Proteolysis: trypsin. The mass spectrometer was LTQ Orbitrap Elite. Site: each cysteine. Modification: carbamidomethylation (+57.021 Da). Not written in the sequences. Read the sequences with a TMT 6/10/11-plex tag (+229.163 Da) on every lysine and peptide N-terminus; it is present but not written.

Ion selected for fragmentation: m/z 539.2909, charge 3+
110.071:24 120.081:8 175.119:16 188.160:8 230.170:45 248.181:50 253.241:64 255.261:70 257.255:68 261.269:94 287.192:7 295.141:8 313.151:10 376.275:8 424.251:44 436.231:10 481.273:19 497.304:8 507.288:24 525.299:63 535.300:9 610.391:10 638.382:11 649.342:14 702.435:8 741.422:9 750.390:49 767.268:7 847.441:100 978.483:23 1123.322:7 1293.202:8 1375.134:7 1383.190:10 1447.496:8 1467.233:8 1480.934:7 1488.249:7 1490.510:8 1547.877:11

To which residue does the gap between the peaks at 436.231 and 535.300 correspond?
Taking the difference yields 99.069, in agreement with valine (V), residue mass 99.068.

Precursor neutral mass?
Mass (neutral) 1614.851 Da, computed as (m/z − 1.00728) × 3.

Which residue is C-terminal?
Residue: arginine (R).

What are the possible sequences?
GHTIMPTNVNFR
Chance of being right: 0.99

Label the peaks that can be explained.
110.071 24 imm(H)
120.081 8 imm(F)
175.119 16 y1
188.160 8 none
230.170 45 intact tag
248.181 50 none
253.241 64 none
255.261 70 none
257.255 68 none
261.269 94 none
287.192 7 b1
295.141 8 int PTN-18
313.151 10 int PTN
376.275 8 none
424.251 44 b2
436.231 10 y3
481.273 19 none
497.304 8 a3
507.288 24 b3-18
525.299 63 b3
535.300 9 y4
610.391 10 a4
638.382 11 b4
649.342 14 y5
702.435 8 none
741.422 9 none
750.390 49 y6
767.268 7 none
847.441 100 y7
978.483 23 y8
1123.322 7 none
1293.202 8 none
1375.134 7 none
1383.190 10 none
1447.496 8 none
1467.233 8 none
1480.934 7 none
1488.249 7 none
1490.510 8 none
1547.877 11 none

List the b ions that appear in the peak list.
b1, b2, b3 and b4.